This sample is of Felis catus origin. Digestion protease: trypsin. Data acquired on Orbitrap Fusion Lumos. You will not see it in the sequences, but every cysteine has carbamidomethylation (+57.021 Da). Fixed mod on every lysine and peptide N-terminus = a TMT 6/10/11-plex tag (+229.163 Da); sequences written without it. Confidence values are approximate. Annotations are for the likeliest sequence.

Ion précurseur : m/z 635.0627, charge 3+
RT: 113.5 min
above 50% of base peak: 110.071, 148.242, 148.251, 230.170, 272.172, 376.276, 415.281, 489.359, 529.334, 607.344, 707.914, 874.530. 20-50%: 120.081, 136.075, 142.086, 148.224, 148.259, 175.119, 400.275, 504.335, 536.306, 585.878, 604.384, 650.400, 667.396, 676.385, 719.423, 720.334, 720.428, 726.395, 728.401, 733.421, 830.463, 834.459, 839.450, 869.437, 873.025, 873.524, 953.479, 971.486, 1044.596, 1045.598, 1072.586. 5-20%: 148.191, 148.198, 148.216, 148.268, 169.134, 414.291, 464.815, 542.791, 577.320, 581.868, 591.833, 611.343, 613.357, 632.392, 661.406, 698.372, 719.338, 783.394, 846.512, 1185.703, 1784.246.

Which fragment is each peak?
cleaved tag (230.170), y1 (376.276), b3++ (415.281), b4++ (464.815), y2 (489.359), b5++ (529.334), b6++ (585.878), y3 (604.384), b7++ (650.400), b8++ (707.914), y4 (733.421), y5 (846.512)

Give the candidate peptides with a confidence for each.
KLEVELEDLK
Probability: 99%

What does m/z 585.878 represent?
It is b6++ at m/z 585.878: the first 6 residues (KLEVEL), charge 2+.